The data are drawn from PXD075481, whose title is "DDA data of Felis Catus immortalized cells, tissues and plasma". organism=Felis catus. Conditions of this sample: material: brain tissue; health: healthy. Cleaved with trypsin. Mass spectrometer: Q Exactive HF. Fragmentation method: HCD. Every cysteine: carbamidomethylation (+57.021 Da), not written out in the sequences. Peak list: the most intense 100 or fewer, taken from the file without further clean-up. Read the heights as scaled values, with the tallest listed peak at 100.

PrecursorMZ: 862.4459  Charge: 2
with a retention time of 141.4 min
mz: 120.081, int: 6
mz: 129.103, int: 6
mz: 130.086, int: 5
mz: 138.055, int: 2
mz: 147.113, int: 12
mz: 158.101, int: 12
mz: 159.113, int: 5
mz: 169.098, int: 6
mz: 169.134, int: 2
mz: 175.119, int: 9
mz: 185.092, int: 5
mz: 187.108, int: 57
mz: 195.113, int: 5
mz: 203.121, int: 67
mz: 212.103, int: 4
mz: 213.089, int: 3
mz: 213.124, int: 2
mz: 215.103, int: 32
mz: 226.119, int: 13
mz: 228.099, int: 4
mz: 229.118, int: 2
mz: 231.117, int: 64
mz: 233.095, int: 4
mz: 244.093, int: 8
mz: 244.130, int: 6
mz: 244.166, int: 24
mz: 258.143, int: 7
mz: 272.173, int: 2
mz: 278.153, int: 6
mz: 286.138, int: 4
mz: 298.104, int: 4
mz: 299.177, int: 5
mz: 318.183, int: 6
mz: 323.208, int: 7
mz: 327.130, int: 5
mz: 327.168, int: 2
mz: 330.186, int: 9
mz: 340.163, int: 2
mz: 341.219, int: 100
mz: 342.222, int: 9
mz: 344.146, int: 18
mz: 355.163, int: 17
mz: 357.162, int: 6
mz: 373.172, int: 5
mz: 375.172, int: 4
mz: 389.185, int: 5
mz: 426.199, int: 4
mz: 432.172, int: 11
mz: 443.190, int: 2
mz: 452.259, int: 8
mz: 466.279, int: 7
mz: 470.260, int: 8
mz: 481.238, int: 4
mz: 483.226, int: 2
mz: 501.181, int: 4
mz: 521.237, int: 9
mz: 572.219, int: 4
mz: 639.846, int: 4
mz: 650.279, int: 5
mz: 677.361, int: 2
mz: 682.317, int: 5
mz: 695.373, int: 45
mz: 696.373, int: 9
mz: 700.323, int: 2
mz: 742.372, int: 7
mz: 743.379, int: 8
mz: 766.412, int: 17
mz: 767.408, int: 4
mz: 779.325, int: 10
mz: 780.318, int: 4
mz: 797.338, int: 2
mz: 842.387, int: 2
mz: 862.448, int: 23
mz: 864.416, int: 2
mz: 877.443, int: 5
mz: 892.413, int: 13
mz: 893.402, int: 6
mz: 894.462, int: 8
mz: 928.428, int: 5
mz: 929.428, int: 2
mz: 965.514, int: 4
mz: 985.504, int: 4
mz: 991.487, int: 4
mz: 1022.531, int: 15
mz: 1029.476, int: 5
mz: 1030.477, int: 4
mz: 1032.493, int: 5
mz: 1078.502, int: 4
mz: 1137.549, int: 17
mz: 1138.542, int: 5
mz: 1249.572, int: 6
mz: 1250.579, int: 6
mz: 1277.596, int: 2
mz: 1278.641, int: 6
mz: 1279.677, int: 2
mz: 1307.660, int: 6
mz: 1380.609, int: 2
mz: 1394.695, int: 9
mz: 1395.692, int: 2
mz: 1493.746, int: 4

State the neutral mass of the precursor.
M = (m/z − 1.00728) × 2 = 1722.877 Da.

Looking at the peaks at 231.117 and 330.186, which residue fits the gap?
Subtraction gives 99.069, which matches the residue mass of valine (V) (99.068).

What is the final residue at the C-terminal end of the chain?
Lysine, written K.

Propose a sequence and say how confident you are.
MVVSGLDGAQAPQEPPK 99%

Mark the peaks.
341.219 = y3, 203.121 = a2, 231.117 = b2, 187.108 = int(VS), 695.373 = y6, 244.166 = y2, 355.163 = int(PQE), 766.412 = y7, 1137.549 = y11, 1022.531 = y10, 226.119 = int(PQ), 147.113 = y1, 342.222 = y3 13C, 330.186 = b3, 696.373 = y6 13C, 1394.695 = y14, 894.462 = y8, 244.093 = int(DGA), 470.260 = y4, 323.208 = y3-H2O, 129.103 = y1-H2O, 1307.660 = y13, 169.098 = int(AP), 244.130 = int(VSG), 130.086 = y1-NH3, 373.172 = int(SGLD), 877.443 = y8-NH3, 195.113 = int(PP), 159.113 = int(VS-CO), 426.199 = int(APQE), 965.514 = y9, 286.138 = int(GLD), 229.118 = int(LD), 677.361 = y6-H2O, 1395.692 = y14 13C

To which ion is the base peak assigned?
What appears at m/z 341.219 is y3, namely the last 3 residues (PPK), charge 1+.

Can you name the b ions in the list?
b2 and b3.

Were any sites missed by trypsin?
Missed sites: 0.

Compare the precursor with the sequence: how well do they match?
Error in ppm: +9.4 (calculated m/z 862.4378).